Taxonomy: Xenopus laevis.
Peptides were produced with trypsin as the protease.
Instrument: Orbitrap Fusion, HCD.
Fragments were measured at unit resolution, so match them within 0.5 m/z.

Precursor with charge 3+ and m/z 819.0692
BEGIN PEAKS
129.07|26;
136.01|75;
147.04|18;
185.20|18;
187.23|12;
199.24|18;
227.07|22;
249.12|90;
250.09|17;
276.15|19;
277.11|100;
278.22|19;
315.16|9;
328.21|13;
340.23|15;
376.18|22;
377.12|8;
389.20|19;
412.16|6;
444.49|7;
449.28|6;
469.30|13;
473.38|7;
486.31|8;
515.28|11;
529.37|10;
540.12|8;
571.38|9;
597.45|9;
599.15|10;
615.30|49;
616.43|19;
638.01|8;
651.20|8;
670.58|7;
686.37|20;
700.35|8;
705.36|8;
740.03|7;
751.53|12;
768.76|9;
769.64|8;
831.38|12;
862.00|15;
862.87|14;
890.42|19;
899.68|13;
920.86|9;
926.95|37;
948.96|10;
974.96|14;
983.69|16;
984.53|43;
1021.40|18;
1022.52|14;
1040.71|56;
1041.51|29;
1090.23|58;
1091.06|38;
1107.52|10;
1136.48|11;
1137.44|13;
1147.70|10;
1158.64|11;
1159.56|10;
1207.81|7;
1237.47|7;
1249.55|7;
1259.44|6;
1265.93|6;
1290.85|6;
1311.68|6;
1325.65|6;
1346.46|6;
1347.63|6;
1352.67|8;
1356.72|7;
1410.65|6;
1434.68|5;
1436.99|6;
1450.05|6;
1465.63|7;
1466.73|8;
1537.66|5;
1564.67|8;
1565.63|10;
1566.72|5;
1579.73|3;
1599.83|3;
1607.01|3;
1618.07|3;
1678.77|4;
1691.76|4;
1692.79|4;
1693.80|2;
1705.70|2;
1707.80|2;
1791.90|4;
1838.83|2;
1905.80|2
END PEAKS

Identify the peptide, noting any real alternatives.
{"YLVLDEADRMLDMGFAPEIEK": "confident"}

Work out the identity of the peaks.
  129.07 y1-H2O
  136.01 Y immonium
  147.04 y1
  249.12 a2
  276.15 y2
  277.11 b2
  376.18 b3
  389.20 y3
  615.30 y5
  616.43 y5 iso1
  686.37 y6
  705.36 a6
  768.76 y13^2
  862.00 y15^2
  890.42 y8
  920.86 b16^2
  974.96 y17-H2O^2
  1021.40 y9
  1022.52 y9 iso1
  1040.71 y18^2
  1090.23 y19^2
  1136.48 y10
  1249.55 y11
  1434.68 b12
  1565.63 b13
  1566.72 b13 iso1